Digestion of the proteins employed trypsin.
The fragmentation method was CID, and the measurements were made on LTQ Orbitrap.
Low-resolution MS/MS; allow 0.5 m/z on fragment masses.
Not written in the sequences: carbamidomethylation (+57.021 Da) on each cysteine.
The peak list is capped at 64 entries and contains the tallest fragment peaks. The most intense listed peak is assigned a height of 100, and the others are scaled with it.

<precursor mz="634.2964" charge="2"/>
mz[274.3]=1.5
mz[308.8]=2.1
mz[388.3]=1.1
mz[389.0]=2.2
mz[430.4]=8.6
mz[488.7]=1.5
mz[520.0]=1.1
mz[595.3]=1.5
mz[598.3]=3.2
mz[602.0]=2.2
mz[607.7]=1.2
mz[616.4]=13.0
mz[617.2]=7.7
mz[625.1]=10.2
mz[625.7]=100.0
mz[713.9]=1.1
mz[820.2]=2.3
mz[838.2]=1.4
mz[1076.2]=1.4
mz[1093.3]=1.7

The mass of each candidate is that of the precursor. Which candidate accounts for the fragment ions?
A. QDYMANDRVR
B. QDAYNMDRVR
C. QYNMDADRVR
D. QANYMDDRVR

Option: C; peptide: QYNMDADRVR.

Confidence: 99%
Peaks accounted for: 430.4 (y3 +RVR); 616.4 (y5 +AD); 308.8 (y5^2+); 838.2 (b7); 598.3 (y5-18); 389.0 (b3-17); 820.2 (b7-18); 625.7 (parent-18^2+)